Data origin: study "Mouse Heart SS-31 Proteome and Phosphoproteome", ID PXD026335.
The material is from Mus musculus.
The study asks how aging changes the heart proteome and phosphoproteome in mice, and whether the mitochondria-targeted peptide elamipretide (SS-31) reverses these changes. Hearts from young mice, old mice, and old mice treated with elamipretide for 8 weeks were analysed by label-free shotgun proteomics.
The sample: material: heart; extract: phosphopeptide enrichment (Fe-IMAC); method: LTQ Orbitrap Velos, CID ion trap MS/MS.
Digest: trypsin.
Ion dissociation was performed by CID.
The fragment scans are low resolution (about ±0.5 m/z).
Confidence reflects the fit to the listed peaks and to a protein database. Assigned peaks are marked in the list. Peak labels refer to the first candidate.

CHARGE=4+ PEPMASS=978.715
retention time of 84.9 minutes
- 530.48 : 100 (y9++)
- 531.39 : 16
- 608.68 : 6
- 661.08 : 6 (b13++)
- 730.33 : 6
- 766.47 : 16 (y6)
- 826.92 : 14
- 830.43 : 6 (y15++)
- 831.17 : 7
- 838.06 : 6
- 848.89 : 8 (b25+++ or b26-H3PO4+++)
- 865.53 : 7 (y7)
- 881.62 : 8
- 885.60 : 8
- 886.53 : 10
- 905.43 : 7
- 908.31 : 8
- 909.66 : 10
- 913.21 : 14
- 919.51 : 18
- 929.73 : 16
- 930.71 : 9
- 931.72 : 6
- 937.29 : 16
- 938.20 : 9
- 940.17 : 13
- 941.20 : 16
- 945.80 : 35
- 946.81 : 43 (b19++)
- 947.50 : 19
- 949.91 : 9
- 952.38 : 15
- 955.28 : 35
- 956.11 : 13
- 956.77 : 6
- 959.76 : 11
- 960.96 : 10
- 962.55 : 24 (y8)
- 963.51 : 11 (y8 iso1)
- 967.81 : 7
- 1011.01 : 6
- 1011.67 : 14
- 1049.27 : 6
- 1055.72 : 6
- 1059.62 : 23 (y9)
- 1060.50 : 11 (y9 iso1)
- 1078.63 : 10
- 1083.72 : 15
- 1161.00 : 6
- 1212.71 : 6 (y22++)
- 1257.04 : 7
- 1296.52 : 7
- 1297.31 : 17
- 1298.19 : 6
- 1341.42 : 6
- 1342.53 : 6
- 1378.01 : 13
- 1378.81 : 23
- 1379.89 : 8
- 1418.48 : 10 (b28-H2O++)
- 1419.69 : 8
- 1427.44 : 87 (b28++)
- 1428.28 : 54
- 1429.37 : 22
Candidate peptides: {"HHSQPASAC(cam)GSLSPASQTSPPS(ph)PPPPLVPPVPEDLHR": "70%", "HHSQPASAC(cam)GSLSPASQTS(ph)PPSPPPPLVPPVPEDLHR": "10%"}
Same sequence; the site is what is uncertain.